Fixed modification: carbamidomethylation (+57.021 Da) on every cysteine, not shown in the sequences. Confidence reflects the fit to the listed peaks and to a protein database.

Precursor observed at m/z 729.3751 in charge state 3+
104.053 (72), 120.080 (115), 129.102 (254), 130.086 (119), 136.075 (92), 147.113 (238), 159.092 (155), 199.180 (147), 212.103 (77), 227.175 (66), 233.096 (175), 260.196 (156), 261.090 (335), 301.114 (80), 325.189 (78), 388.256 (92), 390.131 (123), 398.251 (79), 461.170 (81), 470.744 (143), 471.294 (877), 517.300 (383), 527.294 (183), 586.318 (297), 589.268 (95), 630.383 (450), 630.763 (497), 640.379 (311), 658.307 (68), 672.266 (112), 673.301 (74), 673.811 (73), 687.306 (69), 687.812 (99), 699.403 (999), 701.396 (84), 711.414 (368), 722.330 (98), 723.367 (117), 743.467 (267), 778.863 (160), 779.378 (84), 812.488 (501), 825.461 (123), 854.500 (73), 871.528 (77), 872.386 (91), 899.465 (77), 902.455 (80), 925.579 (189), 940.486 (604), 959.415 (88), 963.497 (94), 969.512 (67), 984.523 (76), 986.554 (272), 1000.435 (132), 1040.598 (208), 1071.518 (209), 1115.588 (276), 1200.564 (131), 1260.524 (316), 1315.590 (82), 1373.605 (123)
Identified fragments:
104.05 → M immonium
129.10 → y1-H2O
130.09 → y1-NH3
147.11 → y1
199.18 → int. LI-CO
227.18 → int. LI
260.20 → y2
301.11 → int. AND
388.26 → y3
398.25 → b3
470.74 → b8++
517.30 → y4
527.29 → b4
630.38 → y5
640.38 → b5
658.31 → b11++
711.41 → b6
722.33 → b12++
723.37 → p-H2O+++
743.47 → y6
778.86 → b13++
825.46 → b7
854.50 → y7-NH3
871.53 → y7
940.49 → b8
969.51 → y8-NH3
986.55 → y8
1071.52 → b9
1115.59 → y9
1200.56 → b10
1315.59 → b11
Putative peptide: RIQELANDMEDQLIEQIK [confident]
Molecular formula: C92H156N26O33S | Calculated mass: 2185.1049 Da | Bond coverage: 15 of 17 | Observed mass: 2185.103 Da | Stretches of unproven order: R1-Q3
Likely interfering peptide: MEEAKPADSWDLIIDPNLK/3 at m/z 729.03, with b2 261.09, b3 390.13, b4 461.17, y4 471.29, y5 586.32, b5 589.27, y6 699.40, y7 812.49, b8 872.39, b9 959.42, y9 1040.60, b11 1260.52, b12 1373.61

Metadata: Sample conditions: run type: standard. Precursors were fragmented using HCD. Sample: chemically synthesised peptides.